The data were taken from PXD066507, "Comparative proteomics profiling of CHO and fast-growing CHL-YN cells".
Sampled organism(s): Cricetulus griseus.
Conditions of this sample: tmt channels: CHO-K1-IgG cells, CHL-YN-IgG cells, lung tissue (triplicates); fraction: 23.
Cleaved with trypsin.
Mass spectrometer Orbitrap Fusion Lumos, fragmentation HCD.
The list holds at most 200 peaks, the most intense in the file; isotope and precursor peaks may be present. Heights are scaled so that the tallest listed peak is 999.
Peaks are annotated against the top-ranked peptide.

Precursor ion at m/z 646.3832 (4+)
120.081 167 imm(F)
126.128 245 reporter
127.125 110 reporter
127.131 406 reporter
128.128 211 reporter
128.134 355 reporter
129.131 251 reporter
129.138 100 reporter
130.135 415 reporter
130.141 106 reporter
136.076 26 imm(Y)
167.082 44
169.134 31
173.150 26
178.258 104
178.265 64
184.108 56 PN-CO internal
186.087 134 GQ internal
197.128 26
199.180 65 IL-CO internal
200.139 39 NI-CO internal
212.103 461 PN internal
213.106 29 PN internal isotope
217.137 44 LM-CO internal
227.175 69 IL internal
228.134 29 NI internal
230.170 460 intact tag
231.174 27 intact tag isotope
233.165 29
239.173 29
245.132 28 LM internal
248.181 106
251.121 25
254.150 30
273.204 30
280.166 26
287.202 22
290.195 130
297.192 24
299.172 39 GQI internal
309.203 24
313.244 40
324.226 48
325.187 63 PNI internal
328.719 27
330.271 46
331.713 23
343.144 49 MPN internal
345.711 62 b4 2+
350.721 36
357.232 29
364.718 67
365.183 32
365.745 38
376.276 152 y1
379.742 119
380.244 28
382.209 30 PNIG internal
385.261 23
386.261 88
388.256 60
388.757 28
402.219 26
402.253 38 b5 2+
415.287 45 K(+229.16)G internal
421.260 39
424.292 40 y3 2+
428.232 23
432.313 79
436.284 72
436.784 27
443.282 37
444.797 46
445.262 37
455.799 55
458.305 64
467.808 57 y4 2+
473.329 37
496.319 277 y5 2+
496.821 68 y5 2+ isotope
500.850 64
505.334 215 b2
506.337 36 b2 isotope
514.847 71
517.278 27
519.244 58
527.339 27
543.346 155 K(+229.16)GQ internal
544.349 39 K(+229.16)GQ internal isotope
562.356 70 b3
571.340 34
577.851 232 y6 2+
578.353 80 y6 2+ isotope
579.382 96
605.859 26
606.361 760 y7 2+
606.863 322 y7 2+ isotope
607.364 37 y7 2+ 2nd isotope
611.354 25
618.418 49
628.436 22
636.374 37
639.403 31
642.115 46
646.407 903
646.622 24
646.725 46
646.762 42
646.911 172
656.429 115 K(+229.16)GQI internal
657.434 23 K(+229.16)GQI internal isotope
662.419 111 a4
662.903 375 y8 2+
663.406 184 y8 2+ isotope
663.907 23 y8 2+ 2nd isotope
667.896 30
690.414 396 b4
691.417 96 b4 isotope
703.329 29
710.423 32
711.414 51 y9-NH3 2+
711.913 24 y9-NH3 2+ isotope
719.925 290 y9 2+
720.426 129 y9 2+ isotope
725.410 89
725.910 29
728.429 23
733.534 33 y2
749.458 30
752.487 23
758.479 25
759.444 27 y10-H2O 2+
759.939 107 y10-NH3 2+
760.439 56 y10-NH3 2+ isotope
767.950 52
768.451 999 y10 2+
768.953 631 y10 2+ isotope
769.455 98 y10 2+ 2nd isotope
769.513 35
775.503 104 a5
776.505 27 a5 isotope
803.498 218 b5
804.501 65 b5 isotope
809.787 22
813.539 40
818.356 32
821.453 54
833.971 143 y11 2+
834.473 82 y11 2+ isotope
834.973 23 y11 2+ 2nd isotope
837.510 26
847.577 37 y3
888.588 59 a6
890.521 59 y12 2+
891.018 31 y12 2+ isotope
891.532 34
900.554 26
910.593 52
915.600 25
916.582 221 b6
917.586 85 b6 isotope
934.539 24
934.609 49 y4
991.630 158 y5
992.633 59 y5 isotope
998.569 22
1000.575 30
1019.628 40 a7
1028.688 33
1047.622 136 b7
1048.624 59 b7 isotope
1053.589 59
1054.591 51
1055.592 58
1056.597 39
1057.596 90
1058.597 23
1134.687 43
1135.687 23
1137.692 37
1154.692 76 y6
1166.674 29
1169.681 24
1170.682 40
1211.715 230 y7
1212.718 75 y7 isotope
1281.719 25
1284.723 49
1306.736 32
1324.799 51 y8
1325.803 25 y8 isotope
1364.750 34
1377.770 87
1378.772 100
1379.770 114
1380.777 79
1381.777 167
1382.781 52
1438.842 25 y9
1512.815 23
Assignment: FK(+229.16)GQILMPNIGYGSNK(+229.16)K(+229.16)
Conf.: 99%
PTMs: a TMT 6/10/11-plex tag on K2, a TMT 6/10/11-plex tag on K16 and a TMT 6/10/11-plex tag on K17 | Chemical formula: C110[13C]12H199N26[15N]3O29S | Precursor error: +0.5 ppm | Matched intensity: 68% | Bonds covered: 15 of 16 | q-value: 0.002 | Observed mass: 2581.504 Da | Order not fixed by the main ion series: F1-K2